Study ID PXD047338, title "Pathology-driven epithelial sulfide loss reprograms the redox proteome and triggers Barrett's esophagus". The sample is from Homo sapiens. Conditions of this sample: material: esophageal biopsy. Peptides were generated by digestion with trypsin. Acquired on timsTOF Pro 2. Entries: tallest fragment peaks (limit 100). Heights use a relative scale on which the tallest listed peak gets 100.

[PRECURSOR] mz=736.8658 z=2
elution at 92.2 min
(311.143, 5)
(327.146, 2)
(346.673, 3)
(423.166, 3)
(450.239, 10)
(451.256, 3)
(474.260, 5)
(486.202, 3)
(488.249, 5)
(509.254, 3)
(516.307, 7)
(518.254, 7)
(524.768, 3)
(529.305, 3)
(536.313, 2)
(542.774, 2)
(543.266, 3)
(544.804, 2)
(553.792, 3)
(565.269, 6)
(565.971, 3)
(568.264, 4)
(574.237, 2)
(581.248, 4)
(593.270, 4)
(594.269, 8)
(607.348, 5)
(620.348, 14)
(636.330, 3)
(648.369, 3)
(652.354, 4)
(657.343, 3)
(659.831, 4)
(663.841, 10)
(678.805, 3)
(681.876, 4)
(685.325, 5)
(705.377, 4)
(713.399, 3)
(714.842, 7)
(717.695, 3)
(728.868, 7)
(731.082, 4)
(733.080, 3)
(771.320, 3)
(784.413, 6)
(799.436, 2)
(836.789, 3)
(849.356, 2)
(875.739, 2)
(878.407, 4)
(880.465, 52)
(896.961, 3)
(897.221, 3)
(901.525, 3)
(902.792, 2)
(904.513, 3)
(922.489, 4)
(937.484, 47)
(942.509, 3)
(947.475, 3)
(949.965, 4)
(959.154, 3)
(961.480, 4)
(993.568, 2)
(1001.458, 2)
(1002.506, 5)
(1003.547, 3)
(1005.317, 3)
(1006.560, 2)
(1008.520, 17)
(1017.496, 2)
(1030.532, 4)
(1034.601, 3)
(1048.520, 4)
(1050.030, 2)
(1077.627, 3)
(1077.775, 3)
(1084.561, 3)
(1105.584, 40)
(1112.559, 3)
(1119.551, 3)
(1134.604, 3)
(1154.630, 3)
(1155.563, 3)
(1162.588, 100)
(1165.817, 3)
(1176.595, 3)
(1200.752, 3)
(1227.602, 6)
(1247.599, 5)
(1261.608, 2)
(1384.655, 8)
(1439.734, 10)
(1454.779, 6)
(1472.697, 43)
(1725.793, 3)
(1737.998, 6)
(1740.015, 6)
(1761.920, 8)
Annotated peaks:
ion	m/z
y4	450.239
y6	620.348
y8	880.465
y9	937.484
y10	1008.520
y11	1105.584
y12	1162.588
b2	311.143
b6	593.270
Candidate: FYGPAGPYGIFAGR, 99%
Chemical formula: C72H97N17O17 | Error: -5.3 ppm | Intensity explained: 43% | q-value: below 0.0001 | Protein match: Membrane-associated progesterone receptor component 2 (PGRMC2, O15173) | Protein's organism: Homo sapiens | Observed mass: 1471.717 Da